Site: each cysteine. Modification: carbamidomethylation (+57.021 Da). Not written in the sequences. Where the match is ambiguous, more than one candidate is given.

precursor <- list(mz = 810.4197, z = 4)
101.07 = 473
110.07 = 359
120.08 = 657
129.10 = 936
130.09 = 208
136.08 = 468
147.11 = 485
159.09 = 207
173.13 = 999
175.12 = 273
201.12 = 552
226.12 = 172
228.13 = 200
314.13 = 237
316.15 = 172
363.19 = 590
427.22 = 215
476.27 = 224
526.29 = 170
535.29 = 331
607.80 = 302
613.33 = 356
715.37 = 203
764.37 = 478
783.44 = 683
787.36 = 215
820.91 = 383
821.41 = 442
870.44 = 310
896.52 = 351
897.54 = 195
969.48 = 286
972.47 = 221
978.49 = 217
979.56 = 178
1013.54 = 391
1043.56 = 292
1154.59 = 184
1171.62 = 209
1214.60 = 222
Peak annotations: 173.13 -> a2; 129.10 -> y1-18; 783.44 -> y7; 363.19 -> y3; 201.12 -> b2; 147.11 -> y1; 764.37 -> b14^2+; 101.07 -> immonium Q; 821.41 -> b15^2+ M+1; 820.91 -> b15^2+; 110.07 -> immonium H; 613.33 -> y5; 896.52 -> y8; 870.44 -> b16^2+; 607.80 -> b11^2+; 1043.56 -> y9; 969.48 -> b18-17^2+; 314.13 -> int(EPS); 476.27 -> y4; 1214.60 -> b11; 972.47 -> b9; 787.36 -> b7; 427.22 -> b4-17; 1171.62 -> y10; 130.09 -> y1-17; 228.13 -> int(VQ); 1154.59 -> y10-17; 979.56 -> y9-64; 316.15 -> b3; 526.29 -> int(PSEIV)
Possible identities: {"SLDKNNDGKIEPSEIVQSLQM(ox)LGLHISEK": "confident, 99%"}
Chemical formula: C138H232N38O49S
Mass error: -1.7 ppm
Intensity explained: 78%
Backbone bonds with an ion: 16 of 28
Taxon: Mus musculus

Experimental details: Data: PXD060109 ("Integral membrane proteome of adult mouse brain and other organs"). The specimen is from Mus musculus. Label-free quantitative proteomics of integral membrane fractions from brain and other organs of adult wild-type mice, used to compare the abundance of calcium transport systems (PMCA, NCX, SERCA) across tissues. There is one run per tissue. Sample conditions: genotype: wild type; material: lung; extract: integral membrane fraction (carbonate-extracted); time: adult. Cleavage enzyme: trypsin.